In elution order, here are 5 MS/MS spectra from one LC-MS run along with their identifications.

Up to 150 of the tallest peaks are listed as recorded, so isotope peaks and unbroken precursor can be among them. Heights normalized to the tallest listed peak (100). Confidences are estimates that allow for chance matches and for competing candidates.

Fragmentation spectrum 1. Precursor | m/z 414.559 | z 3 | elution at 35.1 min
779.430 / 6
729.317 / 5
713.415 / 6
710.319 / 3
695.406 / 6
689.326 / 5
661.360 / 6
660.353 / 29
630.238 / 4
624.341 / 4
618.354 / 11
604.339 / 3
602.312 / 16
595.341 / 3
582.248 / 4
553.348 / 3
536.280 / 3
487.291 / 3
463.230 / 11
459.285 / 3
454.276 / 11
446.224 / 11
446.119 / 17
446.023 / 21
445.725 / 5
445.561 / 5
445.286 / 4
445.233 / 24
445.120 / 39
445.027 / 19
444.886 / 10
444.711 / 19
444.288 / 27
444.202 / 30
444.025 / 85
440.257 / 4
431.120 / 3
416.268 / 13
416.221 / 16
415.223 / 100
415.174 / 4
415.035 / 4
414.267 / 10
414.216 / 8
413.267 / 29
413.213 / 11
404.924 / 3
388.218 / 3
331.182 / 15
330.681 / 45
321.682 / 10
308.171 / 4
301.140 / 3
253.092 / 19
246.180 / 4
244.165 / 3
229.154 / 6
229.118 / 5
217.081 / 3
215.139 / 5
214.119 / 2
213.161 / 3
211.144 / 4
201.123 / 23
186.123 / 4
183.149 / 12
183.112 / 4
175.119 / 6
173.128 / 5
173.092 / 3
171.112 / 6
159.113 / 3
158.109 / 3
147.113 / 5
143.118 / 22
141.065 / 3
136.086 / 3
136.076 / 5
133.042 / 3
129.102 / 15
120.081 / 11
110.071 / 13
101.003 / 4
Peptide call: DHPLPEVAHVK
Match confidence: fairly confident
Calculated monoisotopic mass: 1240.6564 Da
Measured neutral mass: 1240.655 Da
Annotated peaks: 110.071: immonium H, 129.102: y1-H2O, 147.113: y1, 229.154: y2-NH3, 246.180: y2, 253.092: b2, 454.276: y4, 463.230: b4, 553.348: y5, 689.326: b6, 779.430: y7

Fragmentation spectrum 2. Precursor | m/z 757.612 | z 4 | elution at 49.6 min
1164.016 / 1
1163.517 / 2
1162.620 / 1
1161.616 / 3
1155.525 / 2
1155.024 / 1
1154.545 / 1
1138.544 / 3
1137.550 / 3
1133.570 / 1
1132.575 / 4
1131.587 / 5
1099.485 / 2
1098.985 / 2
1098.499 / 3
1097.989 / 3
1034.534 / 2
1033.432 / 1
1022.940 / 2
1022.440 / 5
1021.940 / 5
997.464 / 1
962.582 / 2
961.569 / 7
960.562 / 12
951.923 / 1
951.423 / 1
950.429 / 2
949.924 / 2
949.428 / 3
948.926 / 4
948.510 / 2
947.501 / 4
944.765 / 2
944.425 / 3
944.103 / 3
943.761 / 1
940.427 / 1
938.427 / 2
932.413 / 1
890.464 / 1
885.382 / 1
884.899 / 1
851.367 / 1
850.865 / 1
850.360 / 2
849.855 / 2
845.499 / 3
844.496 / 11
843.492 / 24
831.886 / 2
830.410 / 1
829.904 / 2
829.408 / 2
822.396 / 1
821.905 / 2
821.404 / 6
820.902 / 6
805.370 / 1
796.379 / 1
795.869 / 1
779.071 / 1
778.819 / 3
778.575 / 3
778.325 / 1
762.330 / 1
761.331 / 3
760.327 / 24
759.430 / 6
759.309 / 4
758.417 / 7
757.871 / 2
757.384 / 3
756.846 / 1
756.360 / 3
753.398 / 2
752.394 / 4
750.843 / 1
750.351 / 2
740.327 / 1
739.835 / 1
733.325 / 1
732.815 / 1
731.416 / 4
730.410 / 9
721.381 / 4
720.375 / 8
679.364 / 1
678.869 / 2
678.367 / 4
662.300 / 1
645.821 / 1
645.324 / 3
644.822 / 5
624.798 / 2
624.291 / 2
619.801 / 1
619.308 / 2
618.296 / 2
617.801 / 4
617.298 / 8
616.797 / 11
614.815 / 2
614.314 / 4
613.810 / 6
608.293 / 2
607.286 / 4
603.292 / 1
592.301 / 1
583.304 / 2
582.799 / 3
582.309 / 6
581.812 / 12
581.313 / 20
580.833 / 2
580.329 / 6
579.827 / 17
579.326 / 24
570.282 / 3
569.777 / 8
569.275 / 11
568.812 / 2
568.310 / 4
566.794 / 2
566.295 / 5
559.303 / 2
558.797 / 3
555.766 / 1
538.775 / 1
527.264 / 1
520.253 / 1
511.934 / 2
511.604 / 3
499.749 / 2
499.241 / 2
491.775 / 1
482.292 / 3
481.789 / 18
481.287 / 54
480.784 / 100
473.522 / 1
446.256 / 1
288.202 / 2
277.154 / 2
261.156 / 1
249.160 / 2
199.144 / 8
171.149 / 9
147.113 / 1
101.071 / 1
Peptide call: VVVC(+57.02)QEHSC(+57.02)KPGQVC(+57.02)QPSGGILSC(+57.02)VNK
Match confidence: fairly confident
Calculated monoisotopic mass: 3026.4195 Da
Measured neutral mass: 3026.419 Da
Annotated peaks: 101.071: immonium Q, 147.113: y1, 171.149: a2, 199.144: b2, 261.156: y2, 520.253: y4, 566.295: y11^2, 566.794: y11^2 isotope, 569.275: b5-NH3, 570.282: b5-NH3 isotope, 607.286: y5, 608.293: y5 isotope, 720.375: y6, 721.381: y6 isotope, 795.869: b14-H2O^2, 884.899: b15^2, 890.464: y8, 940.427: b16-NH3^2, 943.761: y25^3, 944.103: y25^3 isotope, 947.501: y9, 948.510: y9 isotope, 948.926: b16^2, 949.428: b16^2 isotope, 949.924: b16^2 2nd isotope, 950.429: b16^2 3rd isotope, 997.464: b17^2, 1034.534: y10, 1097.989: b20^2, 1098.499: b20^2 isotope, 1131.587: y11, 1154.545: b21^2

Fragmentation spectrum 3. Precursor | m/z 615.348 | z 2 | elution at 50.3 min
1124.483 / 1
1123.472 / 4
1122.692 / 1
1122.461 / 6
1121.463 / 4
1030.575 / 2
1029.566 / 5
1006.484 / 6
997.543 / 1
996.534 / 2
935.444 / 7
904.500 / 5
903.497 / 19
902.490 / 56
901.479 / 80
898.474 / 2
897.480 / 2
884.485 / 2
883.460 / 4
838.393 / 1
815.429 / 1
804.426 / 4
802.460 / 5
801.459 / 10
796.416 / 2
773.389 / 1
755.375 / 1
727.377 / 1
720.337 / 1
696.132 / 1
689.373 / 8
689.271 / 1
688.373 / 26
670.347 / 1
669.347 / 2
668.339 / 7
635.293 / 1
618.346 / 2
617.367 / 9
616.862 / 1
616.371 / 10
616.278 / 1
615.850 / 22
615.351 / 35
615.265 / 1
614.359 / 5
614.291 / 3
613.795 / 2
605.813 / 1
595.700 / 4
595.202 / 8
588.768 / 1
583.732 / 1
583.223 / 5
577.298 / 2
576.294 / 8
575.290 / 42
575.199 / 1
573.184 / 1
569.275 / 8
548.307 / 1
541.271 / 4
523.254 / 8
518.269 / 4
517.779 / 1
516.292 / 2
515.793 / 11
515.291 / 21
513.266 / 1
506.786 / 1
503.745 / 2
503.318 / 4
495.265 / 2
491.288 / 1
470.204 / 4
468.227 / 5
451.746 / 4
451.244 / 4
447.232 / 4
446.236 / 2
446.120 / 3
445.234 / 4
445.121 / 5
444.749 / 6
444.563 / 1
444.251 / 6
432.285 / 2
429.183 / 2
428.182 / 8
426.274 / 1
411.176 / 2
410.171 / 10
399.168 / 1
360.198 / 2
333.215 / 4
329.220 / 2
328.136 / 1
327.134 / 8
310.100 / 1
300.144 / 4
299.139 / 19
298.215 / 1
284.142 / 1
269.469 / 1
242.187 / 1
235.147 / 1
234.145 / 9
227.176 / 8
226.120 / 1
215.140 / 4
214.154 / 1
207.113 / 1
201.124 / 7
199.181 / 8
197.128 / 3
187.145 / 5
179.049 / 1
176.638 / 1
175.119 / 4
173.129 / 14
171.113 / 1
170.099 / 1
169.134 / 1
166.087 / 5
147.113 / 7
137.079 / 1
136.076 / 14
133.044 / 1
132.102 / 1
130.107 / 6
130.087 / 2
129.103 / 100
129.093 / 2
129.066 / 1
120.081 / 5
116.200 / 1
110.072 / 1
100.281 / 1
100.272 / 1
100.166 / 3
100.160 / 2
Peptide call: SLKPWDAVVSK
Match confidence: confident
Calculated monoisotopic mass: 1228.6816 Da
Measured neutral mass: 1228.681 Da
Annotated peaks: 129.103: y1-H2O, 130.087: y1-NH3, 130.107: y1-H2O isotope, 147.113: y1, 173.129: a2, 201.124: b2, 234.145: y2, 235.147: y2 isotope, 329.220: b3, 333.215: y3, 399.168: internal PWD, 426.274: b4, 432.285: y4, 451.244: y8^2, 451.746: y8^2 isotope, 470.204: internal PWDA, 503.318: y5, 515.291: y9^2, 515.793: y9^2 isotope, 516.292: y9^2 2nd isotope, 569.275: internal PWDAV, 615.351: prec^2, 615.850: prec^2 isotope, 618.346: y6, 668.339: internal PWDAVV, 669.347: internal PWDAVV isotope, 670.347: internal PWDAVV 2nd isotope, 727.377: b6, 804.426: y7, 883.460: y8-H2O, 897.480: b8, 901.479: y8, 902.490: y8 isotope, 903.497: y8 2nd isotope, 904.500: y8 3rd isotope, 1029.566: y9, 1030.575: y9 isotope

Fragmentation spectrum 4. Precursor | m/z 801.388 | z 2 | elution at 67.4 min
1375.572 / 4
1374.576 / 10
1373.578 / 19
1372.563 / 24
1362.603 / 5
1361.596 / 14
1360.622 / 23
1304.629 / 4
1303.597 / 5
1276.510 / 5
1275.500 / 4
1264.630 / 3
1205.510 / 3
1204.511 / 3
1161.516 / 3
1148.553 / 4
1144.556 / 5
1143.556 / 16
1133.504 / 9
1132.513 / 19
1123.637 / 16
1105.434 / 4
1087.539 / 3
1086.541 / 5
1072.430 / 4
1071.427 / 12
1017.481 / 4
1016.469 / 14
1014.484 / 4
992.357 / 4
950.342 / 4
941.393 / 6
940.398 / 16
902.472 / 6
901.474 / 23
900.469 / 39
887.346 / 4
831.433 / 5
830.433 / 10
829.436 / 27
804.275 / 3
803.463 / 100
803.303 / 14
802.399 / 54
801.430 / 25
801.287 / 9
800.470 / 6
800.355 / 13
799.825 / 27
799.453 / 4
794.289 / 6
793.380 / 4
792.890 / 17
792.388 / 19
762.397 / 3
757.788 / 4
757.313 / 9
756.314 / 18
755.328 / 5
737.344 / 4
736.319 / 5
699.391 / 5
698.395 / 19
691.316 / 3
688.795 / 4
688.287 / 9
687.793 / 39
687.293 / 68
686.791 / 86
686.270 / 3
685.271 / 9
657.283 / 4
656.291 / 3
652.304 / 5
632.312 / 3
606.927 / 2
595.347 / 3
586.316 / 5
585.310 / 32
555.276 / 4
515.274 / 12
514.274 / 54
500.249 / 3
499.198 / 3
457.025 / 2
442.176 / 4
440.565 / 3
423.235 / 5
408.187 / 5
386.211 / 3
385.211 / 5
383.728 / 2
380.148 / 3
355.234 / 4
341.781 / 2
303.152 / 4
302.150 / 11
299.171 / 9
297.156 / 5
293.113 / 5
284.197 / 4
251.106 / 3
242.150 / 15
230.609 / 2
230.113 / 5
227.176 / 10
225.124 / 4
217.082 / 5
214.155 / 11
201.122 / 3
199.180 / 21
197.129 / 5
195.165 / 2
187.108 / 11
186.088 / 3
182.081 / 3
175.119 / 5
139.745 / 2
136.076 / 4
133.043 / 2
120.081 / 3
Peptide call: QLGC(+57.02)GWAMLAPGNAR
Match confidence: confident
Calculated monoisotopic mass: 1600.7603 Da
Measured neutral mass: 1600.761 Da
Annotated peaks: 133.043: immonium C(cam), 175.119: y1, 214.155: a2, 225.124: b2-NH3, 242.150: b2, 299.171: b3, 442.176: b4-NH3, 499.198: b5-NH3, 514.274: y5, 515.274: y5 isotope, 585.310: y6, 586.316: y6 isotope, 652.304: y12^2, 685.271: b6-NH3, 686.270: b6-NH3 isotope, 698.395: y7, 755.328: b7-H2O, 756.314: b7-NH3, 757.313: b7-NH3 isotope, 792.388: prec-H2O^2, 792.890: prec-H2O^2 isotope, 829.436: y8, 830.433: y8 isotope, 831.433: y8 2nd isotope, 887.346: b8-NH3, 900.469: y9, 901.474: y9 isotope, 902.472: y9 2nd isotope, 1086.541: y10, 1087.539: y10 isotope, 1143.556: y11, 1144.556: y11 isotope, 1303.597: y12, 1360.622: y13

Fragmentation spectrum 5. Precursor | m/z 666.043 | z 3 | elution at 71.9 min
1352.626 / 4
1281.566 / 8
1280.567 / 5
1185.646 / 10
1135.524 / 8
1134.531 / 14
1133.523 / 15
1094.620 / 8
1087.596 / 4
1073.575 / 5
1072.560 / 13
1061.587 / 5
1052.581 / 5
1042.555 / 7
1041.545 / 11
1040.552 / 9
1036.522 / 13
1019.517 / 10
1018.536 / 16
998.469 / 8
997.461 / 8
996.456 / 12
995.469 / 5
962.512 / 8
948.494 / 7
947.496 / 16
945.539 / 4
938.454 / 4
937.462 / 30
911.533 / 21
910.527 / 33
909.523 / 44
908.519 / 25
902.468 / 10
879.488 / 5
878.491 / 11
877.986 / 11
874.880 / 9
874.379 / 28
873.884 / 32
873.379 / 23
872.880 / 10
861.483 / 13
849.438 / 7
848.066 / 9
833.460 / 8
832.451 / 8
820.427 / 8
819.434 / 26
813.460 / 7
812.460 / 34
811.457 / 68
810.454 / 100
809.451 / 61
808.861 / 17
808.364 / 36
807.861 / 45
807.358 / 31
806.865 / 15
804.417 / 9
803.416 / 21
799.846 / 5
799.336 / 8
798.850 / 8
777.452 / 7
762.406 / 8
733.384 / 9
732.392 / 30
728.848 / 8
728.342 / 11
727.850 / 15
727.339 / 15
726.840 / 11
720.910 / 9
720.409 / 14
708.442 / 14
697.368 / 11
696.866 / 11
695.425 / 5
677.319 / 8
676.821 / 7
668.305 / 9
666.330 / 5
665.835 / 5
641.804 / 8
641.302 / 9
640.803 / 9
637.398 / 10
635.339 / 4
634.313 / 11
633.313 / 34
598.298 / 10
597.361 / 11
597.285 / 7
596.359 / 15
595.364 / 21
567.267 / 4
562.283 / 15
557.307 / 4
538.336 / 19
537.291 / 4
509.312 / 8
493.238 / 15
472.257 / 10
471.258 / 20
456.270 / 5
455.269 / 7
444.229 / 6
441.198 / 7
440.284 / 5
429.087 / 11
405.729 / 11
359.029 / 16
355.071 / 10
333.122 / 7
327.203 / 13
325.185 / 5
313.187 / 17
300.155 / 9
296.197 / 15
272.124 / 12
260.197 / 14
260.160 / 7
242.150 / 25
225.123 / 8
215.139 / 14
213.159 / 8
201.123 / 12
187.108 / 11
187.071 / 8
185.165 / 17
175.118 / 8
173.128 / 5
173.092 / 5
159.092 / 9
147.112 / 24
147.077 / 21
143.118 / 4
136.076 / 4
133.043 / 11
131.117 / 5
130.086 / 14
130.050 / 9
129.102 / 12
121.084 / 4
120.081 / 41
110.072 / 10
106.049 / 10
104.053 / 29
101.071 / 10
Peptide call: IQAMIPKGALAVAVAQVC(+57.02)R
Match confidence: fairly confident
Calculated monoisotopic mass: 1995.1122 Da
Measured neutral mass: 1995.107 Da
Annotated peaks: 101.071: immonium Q, 104.053: immonium M, 133.043: immonium C(cam), 175.118: y1, 225.123: b2-NH3, 242.150: b2, 313.187: b3, 444.229: b4, 557.307: b5, 562.283: y4, 633.313: y5, 634.313: y5 isotope, 720.409: y14^2, 720.910: y14^2 isotope, 732.392: y6, 803.416: y7, 804.417: y7 isotope, 877.986: y17^2, 878.491: y17^2 isotope, 1094.620: b11

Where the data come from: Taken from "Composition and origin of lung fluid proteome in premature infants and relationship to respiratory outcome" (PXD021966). Taxon: Homo sapiens. The sample: material: tracheal aspirate; clinical group: intubated premature infant with lung injury. The proteins were cleaved with trypsin. Spectra were acquired by HCD fragmentation; the instrument was Q Exactive.